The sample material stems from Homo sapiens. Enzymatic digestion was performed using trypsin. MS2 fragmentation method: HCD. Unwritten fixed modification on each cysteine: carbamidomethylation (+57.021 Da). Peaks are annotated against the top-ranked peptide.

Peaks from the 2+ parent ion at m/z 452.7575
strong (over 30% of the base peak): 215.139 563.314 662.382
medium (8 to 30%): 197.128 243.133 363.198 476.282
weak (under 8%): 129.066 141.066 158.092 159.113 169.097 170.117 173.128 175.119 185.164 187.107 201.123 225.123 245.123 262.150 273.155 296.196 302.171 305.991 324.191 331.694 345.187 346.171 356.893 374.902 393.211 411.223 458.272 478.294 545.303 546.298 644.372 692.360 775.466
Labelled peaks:
y1-NH3 158.092
internal VS-CO 159.113
internal VS-H2O 169.097
internal SL-CO 173.128
y1 175.119
internal VS 187.107
internal SL 201.123
a2 215.139
b2-H2O 225.123
b2 243.133
y2-NH3 245.123
y2 262.150
y5-H2O++ 273.155
internal SLT 302.171
b3-H2O 324.191
y6++ 331.694
y3-H2O 345.187
y3-NH3 346.171
y3 363.198
b4-H2O 411.223
y4-H2O 458.272
y4 476.282
y5-H2O 545.303
y5 563.314
y6-H2O 644.372
y6 662.382
y7 775.466
Shortlist:
1. ELVSLTSR (confidence 99%)
Error: -2.3 ppm | Share of listed intensity explained: 89% | From protein: F-box only protein 34 (FBXO34, Q9NWN3) | Residues: 438-445 | Species: Homo sapiens